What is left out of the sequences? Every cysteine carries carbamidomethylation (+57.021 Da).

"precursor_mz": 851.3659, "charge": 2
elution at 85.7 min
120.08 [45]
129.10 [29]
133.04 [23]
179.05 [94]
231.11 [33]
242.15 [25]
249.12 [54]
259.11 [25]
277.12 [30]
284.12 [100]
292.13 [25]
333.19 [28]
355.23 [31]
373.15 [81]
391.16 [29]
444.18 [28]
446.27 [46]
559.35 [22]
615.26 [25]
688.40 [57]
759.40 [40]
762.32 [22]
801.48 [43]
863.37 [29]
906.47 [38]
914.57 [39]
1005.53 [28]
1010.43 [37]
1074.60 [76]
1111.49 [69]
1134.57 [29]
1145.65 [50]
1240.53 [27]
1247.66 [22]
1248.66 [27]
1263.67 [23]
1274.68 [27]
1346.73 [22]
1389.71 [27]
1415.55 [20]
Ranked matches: {"EFNAETFTFHADIC": 0.99}
Explained intensity: 42% | Backbone bonds with an ion: 10 of 13 | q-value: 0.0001 | Protein match: Albumin (ALB, P02768) | Protein's organism: Homo sapiens | Precursor neutral mass: 1700.717 Da | Order taken from the database: E1-F2, H10-D12
Marked peaks: 120.08: imm. F | 133.04: imm. C(cam) | 179.05: y1 | 249.12: a2 | 259.11: b2-H2O | 277.12: b2 | 292.13: y2 | 373.15: b3-H2O | 391.16: b3 | 444.18: b4-H2O | 615.26: y5 | 762.32: y6 | 863.37: y7 | 1010.43: y8 | 1111.49: y9 | 1240.53: y10

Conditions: Sample origin: Homo sapiens. Digestion was done with trypsin. Acquisition details: instrument Q Exactive, fragmentation HCD.